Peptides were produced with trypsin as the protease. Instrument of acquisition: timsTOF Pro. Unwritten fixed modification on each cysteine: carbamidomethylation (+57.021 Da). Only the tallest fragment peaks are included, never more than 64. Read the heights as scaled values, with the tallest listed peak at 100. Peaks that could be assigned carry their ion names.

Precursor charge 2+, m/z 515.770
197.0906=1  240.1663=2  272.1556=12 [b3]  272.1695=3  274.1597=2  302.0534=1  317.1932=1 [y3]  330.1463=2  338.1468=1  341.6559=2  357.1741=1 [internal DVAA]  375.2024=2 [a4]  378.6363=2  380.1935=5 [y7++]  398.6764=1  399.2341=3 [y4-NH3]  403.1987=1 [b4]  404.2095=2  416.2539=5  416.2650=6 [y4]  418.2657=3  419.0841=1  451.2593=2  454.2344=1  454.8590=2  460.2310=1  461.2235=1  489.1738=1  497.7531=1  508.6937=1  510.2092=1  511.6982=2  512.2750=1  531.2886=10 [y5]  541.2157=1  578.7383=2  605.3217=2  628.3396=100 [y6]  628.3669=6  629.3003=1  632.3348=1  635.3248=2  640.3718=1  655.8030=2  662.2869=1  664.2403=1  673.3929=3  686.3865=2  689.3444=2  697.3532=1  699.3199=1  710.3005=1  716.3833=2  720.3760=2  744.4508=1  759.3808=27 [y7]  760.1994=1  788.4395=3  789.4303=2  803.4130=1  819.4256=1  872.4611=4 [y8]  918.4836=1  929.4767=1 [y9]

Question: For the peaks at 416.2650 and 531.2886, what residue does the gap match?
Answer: Spacing 115.0236 -> aspartate (D), residue mass 115.0269.

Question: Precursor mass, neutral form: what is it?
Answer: 1029.525 Da = 2 × (m/z − 1.00728).

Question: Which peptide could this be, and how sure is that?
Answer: TGLMPDVAAR (near certain)

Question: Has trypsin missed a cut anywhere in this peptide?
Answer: Missed cleavages: none.